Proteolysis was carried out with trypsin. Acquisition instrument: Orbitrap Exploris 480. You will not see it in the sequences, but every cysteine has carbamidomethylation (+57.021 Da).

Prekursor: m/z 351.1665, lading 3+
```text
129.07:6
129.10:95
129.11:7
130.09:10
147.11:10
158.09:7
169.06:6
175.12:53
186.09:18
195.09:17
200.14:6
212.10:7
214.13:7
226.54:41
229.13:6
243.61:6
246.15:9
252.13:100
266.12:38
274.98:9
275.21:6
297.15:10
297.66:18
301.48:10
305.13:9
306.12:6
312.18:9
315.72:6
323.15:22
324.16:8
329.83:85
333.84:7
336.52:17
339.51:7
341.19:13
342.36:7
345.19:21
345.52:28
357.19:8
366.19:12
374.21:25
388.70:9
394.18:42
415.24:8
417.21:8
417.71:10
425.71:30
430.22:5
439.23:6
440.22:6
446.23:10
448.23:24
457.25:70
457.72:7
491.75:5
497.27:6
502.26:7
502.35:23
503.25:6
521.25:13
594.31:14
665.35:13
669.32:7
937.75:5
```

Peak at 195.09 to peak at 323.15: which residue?
The match is glutamine (Q): gap 128.06, residue mass 128.06.

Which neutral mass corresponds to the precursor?
1050.478 Da, i.e. (m/z − 1.00728) × 3.

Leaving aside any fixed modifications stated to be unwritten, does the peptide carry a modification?
Yes, list oxidation on M6.

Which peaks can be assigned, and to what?
y(1) +R = 175.12; y(2) +A = 246.15; y(3) +Q = 374.21; y(4) +M(ox) = 521.25; y(8)^2+ = 457.72; b(2) +HG = 195.09; b(3) +Q = 323.15; b(4) +A = 394.18; b(5)^2+ +H = 266.12; y(1)-NH3 = 158.09; y(2)-NH3 = 229.13; y(3)-NH3 = 357.19; y(4)-CH4SO = 457.25; y(5)-CH4SO = 594.31; y(6)-CH4SO = 665.35; y(8)-CH4SO^2+ = 425.71; b(3)-H2O = 305.13; b(3)-NH3 = 306.12; a(4) = 366.19; precursor-CH4SO^3+ = 329.83; imm R = 129.11

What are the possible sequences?
HGQAHM(ox)QAR
Chance of being right: 0.99
Could also be: none

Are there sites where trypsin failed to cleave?
Zero.